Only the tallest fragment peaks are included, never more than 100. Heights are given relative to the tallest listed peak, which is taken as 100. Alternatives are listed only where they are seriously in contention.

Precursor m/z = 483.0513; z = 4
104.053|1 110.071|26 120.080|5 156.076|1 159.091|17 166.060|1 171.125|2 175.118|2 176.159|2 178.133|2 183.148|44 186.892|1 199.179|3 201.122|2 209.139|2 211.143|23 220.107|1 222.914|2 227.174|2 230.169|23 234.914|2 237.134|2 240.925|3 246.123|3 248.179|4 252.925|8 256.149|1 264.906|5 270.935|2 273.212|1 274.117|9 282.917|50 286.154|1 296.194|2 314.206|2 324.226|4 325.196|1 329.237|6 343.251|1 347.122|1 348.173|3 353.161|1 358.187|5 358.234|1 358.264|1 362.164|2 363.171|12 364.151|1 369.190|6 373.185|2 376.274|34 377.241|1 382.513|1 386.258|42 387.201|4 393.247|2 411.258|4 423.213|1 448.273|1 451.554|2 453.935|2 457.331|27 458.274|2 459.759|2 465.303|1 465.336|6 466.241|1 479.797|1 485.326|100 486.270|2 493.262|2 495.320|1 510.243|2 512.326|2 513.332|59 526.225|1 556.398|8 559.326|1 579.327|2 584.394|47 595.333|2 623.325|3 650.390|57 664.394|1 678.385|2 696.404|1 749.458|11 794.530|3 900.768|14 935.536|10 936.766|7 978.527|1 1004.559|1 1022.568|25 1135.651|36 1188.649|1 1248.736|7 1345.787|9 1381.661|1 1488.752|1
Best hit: (tmt)-VGVVPIISWVHHK(tmt) [0.99]
Chemical formula: C87[13C]8H151N21[15N]2O19
Precursor error: -0.2 ppm
Intensity explained: 78%
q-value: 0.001
From protein: Glycoside hydrolase family 5 domain-containing protein (NEMVEDRAFT_v1g247291, A7STC8)
Measured neutral mass: 1928.176 Da
What each peak is: 110.07 (immonium H), 159.09 (immonium W), 183.15 (internal PI-CO), 199.18 (internal II-CO), 201.12 (internal IS), 209.14 (internal VH-CO), 211.14 (internal PI), 227.17 (internal II), 230.17 (intact tag), 237.13 (internal VH), 246.12 (internal SW-CO), 274.12 (internal SW), 286.15 (internal WV), 296.19 (internal VVP), 314.21 (internal IIS), 324.23 (internal PII), 329.24 (b(1)+), 358.26 (a(2)+), 369.19 (internal ISW-H2O), 373.19 (internal SWV), 376.27 (y(1)+), 386.26 (b(2)+), 387.20 (internal ISW), 411.26 (internal PIIS), 423.21 (internal WVH), 457.33 (a(3)+), 459.76 (y(5)-NH3++), 485.33 (b(3)+), 486.27 (internal ISWV), 495.32 (y(2)-H2O+), 510.24 (internal SWVH), 513.33 (y(2)+), 556.40 (a(4)+), 559.33 (y(7)-H2O++), 584.39 (b(4)+), 650.39 (y(3)+), 664.39 (y(9)-H2O++), 696.40 (internal PIISWV), 749.46 (y(4)+), 794.53 (b(6)+), 935.54 (y(5)+), 1004.56 (y(6)-H2O+), 1022.57 (y(6)+), 1135.65 (y(7)+), 1248.74 (y(8)+), 1345.79 (y(9)+)

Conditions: The specimen is from Nematostella vectensis. The sample: material: decellularized mesoglea (extracellular matrix). Protein cleavage by trypsin. Acquisition instrument: Q Exactive.